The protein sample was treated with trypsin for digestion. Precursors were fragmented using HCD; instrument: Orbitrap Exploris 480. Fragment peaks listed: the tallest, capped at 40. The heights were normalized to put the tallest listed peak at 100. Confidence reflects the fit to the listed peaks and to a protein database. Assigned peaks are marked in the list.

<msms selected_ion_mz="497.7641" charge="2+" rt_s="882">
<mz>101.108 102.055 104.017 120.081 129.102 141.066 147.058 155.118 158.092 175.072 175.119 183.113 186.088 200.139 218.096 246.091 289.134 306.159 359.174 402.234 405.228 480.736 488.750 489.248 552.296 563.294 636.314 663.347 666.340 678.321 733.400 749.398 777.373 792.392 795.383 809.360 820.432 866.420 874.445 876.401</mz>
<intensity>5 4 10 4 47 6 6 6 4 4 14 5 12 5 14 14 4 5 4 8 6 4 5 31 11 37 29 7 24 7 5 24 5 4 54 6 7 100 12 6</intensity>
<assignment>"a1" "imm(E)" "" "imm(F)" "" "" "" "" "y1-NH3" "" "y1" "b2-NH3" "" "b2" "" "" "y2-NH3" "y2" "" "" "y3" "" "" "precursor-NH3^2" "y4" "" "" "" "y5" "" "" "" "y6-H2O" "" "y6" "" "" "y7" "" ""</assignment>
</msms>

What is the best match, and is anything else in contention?
KAENFVMR
Assignment confidence: confident, 99%

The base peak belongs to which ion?
What appears at m/z 866.420 is y7, namely the last 7 residues (AENFVMR), charge 1+.

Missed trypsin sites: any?
1 missed: after K1.

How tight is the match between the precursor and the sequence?
Calculated m/z: 497.7606; error: +7.1 ppm.

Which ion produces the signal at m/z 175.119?
What appears at m/z 175.119 is y1, namely the last residue (R), charge 1+.